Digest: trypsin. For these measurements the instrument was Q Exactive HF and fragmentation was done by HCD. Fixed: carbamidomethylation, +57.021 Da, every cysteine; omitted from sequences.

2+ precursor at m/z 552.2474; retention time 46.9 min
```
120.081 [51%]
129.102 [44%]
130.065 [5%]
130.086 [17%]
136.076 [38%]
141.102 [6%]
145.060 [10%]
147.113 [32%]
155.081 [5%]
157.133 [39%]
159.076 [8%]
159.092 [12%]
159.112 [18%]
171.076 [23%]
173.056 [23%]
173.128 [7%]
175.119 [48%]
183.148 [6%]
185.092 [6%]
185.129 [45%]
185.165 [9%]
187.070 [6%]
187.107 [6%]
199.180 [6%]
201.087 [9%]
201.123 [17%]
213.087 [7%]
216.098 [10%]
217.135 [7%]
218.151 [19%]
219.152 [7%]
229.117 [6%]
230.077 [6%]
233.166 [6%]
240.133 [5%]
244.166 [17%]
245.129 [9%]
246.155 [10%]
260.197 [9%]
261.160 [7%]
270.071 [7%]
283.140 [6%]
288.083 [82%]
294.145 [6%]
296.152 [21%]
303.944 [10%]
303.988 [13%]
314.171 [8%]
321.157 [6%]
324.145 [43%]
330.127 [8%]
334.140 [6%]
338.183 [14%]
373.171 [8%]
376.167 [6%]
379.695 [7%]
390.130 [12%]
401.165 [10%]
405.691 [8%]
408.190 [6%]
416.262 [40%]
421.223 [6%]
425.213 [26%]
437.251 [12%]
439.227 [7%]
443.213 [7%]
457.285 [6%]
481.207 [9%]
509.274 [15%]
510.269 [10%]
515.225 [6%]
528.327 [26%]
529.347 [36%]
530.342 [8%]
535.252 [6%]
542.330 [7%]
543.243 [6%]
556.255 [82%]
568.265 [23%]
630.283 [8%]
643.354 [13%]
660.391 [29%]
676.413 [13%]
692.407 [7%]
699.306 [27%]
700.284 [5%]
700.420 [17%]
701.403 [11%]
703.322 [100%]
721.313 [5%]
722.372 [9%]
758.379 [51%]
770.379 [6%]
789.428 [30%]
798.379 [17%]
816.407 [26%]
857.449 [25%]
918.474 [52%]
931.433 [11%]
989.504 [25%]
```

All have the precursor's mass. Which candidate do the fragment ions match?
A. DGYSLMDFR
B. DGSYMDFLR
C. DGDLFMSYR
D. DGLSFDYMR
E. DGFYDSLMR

C, that is, DGDLFMSYR. Matching b and y ions: 4 for A, 3 for B, 10 for C, 4 for D and 3 for E.

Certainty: secure
What each peak is: {"y_1 +R": 175.119, "y_2 +Y": 338.183, "y_3 +S": 425.213, "y_4 +M": 556.255, "y_5 +F": 703.322, "y_6 +L": 816.407, "y_7 +D": 931.433, "b_2 +DG": 173.056, "b_3 +D": 288.083, "b_4 +L": 401.165, "y_2-NH3": 321.157, "y_3-NH3": 408.190, "b_3-H2O": 270.071, "a_2": 145.060, "a_4": 373.171, "precursor-H2O^2+": 543.243, "imm(F)": 120.081, "imm(Y)": 136.076}
Likely co-fragmented peptide: LAEEMLGLAR, charge 2, m/z 551.80; its peaks: b_2 185.129, y_2 246.155, b_3 314.171, y_4 416.262, b_4 443.213, y_5 529.347, y_7 789.428, b_8 857.449, y_8 918.474, y_9 989.504